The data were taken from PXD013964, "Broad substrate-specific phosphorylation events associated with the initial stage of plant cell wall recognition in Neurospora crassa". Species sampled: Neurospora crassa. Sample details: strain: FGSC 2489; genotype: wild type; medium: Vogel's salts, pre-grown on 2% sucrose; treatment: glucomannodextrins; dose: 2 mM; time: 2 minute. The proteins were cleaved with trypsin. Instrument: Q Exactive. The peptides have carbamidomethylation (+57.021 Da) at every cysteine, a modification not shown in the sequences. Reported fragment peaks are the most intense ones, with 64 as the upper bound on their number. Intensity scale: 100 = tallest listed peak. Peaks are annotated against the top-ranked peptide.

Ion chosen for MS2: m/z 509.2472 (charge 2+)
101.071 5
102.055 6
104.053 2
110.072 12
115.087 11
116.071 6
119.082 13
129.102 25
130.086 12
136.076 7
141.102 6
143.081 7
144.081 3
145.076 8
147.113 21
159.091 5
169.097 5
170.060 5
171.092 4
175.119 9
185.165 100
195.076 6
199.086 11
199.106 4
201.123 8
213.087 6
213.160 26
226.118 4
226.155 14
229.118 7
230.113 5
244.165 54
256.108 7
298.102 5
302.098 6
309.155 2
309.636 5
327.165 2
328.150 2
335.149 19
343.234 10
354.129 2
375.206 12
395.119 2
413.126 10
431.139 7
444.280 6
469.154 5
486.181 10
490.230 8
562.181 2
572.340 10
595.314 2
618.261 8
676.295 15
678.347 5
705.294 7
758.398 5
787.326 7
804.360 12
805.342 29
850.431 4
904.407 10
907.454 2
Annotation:
- y1, 147.113
- y2, 244.165
- y3, 375.206
- y4, 490.230
- y6, 676.295
- y7, 805.342
- y8, 904.407
- b2, 213.160
- y1-H2O, 129.102
- y1-NH3, 130.086
- y2-H2O, 226.155
- y7-H2O, 787.326
- a2, 185.165
- int(VE-CO), 201.123
- int(VE), 229.118
- int(GED), 302.098
- int(EGED), 431.139
- immonium E, 102.055
- immonium M, 104.053
Best hit: IVEGEDMPK
Confidence: 0.99
Molecular formula: C43H72N10O16S | Calculated mass: 1016.4848 Da | Share of listed intensity explained: 56% | Cleavages seen: 7 of 8 | From protein: ATP-dependent RNA helicase ded1 (drh-9, Q9P6U9) | Organism: Neurospora crassa